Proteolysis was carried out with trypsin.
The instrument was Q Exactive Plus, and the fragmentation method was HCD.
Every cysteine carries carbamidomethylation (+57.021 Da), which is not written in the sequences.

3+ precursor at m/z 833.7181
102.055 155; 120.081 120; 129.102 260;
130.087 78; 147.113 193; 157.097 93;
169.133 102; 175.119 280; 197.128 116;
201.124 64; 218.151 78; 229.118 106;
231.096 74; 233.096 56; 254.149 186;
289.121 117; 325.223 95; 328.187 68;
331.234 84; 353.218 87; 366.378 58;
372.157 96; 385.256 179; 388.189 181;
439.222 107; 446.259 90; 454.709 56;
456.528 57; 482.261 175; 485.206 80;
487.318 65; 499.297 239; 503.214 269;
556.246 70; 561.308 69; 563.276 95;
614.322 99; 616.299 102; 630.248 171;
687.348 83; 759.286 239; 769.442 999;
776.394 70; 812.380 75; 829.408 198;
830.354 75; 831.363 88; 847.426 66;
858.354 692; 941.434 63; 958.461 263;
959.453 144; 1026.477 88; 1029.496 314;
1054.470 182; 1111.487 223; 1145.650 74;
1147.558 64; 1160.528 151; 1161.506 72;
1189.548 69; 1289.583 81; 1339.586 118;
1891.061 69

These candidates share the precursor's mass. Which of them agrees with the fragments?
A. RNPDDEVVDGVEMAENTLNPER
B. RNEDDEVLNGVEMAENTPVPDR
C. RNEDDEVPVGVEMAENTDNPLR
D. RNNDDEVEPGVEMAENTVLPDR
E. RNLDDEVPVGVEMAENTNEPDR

C - RNEDDEVPVGVEMAENTDNPLR.

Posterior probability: 0.99
Ions assigned: imm. E (102.055) | y1 (175.119) | PVG internal (254.149) | VPVG internal (353.218) | y3 (385.256) | y4-NH3 (482.261) | y4 (499.297) | b10^2 (556.246) | y5 (614.322) | b5 (630.248) | b6 (759.286) | y7-NH3 (812.380) | y7 (829.408) | a7 (830.354) | b7 (858.354) | y8-NH3 (941.434) | y8 (958.461) | a9 (1026.477) | y9 (1029.496) | b9 (1054.470) | b10 (1111.487) | y10 (1160.528) | y11 (1289.583) | b12 (1339.586)